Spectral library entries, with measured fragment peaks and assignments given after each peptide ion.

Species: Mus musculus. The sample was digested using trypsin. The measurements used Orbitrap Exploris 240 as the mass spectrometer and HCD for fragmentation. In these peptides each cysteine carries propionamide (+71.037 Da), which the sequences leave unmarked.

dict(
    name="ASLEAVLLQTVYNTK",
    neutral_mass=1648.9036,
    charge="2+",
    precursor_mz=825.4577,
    mz_values=np.array([159.092, 187.107, 201.123, 215.102, 243.134, 244.109, 248.161, 254.150, 314.171, 362.203, 383.193, 401.202, 454.229, 458.203, 472.239, 482.261, 525.266, 553.298, 565.311, 571.308, 624.334, 684.393, 725.382, 836.416, 853.441, 890.473, 891.476, 947.495, 948.498, 966.525, 1059.529, 1076.538, 1077.540, 1079.605, 1178.677, 1190.624, 1246.648, 1247.646, 1249.703, 1378.758]),
    intensity_values=np.array([100.0, 20.2, 10.5, 10.2, 18.6, 29.6, 14.2, 31.3, 15.9, 24.0, 16.8, 24.5, 13.0, 55.6, 25.3, 11.9, 41.6, 14.3, 23.0, 22.6, 15.7, 12.1, 28.9, 18.5, 38.7, 21.5, 32.4, 41.7, 77.0, 61.4, 13.5, 38.7, 81.4, 80.0, 34.8, 14.2, 14.3, 42.8, 35.9, 13.1]),
    annotation=["", "", "int SL", "", "int LE", "", "y2", "b3-H2O", "int LEA", "y3", "b4-H2O", "b4", "b5-H2O", "", "b5", "", "y4", "b6-H2O", "", "b6", "y5", "b7", "y6", "y7-NH3", "y7", "", "", "", "", "y8", "", "", "", "y9", "y10", "", "", "", "y11", "y12"]
)
Assignment confidence: firm